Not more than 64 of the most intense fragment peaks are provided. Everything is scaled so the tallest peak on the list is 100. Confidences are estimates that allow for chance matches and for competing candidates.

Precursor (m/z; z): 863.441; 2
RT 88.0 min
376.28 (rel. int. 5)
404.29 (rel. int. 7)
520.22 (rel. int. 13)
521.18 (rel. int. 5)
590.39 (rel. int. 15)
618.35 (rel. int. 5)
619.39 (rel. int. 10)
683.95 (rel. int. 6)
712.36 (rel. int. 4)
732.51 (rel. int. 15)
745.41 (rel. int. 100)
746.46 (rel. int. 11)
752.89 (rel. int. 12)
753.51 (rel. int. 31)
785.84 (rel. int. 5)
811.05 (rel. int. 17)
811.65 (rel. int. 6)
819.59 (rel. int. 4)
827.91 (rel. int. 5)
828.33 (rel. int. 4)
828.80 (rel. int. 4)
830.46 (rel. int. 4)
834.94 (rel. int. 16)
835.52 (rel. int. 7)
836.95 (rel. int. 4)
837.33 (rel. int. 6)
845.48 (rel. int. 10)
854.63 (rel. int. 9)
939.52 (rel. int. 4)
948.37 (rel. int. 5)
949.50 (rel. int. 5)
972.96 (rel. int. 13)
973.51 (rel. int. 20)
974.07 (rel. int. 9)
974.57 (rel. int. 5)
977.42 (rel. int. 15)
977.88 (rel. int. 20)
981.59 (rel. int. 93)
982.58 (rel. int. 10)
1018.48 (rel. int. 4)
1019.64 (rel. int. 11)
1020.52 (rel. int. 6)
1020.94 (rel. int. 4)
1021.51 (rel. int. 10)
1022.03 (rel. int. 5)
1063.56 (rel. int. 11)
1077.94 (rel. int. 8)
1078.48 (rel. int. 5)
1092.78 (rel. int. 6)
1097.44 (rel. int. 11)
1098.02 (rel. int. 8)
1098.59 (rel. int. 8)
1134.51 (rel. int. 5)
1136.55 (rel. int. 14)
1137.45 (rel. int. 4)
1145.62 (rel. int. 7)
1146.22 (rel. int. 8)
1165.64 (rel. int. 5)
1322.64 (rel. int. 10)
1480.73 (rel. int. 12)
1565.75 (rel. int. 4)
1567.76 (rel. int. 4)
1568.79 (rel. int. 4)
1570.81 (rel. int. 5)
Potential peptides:
1. (tmtpro)-VADYLDPWTDAR | 99%
Theoretical neutral mass: 1724.8694 Da
Share of listed intensity explained: 48%
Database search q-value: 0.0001
Taxon: Streptomyces formicae
Peaks accounted for:
y_6 745.41
y_8 +LD 973.51
y_9 +Y 1136.55
y_11 +AD 1322.64
b_1 +(tmtpro)-V 404.29
b_3 +AD 590.39
b_4 +Y 753.51
b_6 +LD 981.59
b_7 +P 1078.48
b_10 +WTD 1480.73
a_1 376.28
prec-H2O++ 854.63
y_6 isotope 746.46
b_6 isotope 982.58
y_9 isotope 1137.45

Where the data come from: The sample analysed here came from Streptomyces formicae. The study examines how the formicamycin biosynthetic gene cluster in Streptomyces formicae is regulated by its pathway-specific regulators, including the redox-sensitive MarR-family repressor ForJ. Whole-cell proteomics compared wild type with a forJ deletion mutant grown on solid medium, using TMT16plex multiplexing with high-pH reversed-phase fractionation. Conditions of this sample: material: whole-cell biomass; medium: SFM agar; time: 5 days growth. The digesting enzyme was trypsin. Spectra were recorded on Orbitrap Eclipse using CID fragmentation. Expect fragment mass errors of up to 0.5 m/z.